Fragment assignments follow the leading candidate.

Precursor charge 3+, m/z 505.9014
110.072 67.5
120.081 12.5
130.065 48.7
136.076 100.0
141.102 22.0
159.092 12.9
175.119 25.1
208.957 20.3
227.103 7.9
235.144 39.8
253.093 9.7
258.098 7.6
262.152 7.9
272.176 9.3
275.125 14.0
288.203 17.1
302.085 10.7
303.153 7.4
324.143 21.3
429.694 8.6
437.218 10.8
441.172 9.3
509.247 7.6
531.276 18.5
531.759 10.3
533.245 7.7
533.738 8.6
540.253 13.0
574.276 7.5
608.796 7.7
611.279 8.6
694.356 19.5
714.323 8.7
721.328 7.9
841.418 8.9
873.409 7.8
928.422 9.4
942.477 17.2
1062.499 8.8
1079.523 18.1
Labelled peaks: [(110.072, "H immonium"), (136.076, "Y immonium"), (159.092, "W immonium"), (175.119, "y1"), (235.144, "a2"), (253.093, "internal-HD"), (262.152, "y2"), (441.172, "internal-STHD"), (533.245, "y8++"), (714.323, "y5"), (873.409, "b8"), (928.422, "y7")]
Best candidate: YVSTHDVAYW(diox)SR
Est. probability: 70%

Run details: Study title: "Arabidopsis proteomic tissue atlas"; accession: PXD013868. Species sampled: Arabidopsis thaliana. The digesting enzyme was trypsin. Note that the data were acquired on Q Exactive HF with HCD fragmentation.